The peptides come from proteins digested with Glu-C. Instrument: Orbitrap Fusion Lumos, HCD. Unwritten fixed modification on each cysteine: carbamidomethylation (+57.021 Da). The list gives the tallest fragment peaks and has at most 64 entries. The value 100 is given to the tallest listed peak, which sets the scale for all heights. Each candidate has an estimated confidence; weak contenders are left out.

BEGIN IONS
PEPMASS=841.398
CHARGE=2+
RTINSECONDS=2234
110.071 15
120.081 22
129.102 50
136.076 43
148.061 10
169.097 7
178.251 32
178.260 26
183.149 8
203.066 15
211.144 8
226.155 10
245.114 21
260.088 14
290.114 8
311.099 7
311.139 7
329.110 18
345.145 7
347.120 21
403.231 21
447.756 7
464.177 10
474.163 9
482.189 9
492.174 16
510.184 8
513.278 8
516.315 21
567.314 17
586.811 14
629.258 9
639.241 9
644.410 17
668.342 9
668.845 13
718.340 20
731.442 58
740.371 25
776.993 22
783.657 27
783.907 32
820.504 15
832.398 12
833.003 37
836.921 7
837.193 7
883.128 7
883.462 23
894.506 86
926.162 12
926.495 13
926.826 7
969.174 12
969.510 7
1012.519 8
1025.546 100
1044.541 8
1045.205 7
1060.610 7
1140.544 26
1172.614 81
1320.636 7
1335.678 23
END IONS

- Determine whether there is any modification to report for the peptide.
  Nope.

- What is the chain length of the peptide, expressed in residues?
  It contains 14 residues.

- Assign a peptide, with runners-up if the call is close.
  1. SDGSYFMYSKLRVE [near certain, 99%]

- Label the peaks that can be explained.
  120.081 is F immonium, 136.076 is Y immonium, 148.061 is y1, 203.066 is b2, 260.088 is b3, 311.139 is internal-YF, 329.110 is b4-18, 347.120 is b4, 403.231 is y3, 447.756 is y7(2+), 482.189 is a5, 492.174 is b5-18, 510.184 is b5, 513.278 is y8(2+), 516.315 is y4, 586.811 is y9(2+), 639.241 is b6-18, 644.410 is y5, 668.342 is y10(2+), 668.845 is y10(2+) isotope, 718.340 is b12(2+), 731.442 is y6, 740.371 is y12(2+), 832.398 is precursor-18(2+), 894.506 is y7, 1025.546 is y8, 1172.614 is y9, 1335.678 is y10

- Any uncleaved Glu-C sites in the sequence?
  There are none.

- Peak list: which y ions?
  y1, y3, y4, y5, y6, y7, y8, y9, y10 and y12.

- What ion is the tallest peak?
  The peak at m/z 1025.546 belongs to y8, i.e. the last 8 residues (MYSKLRVE), charge 1+.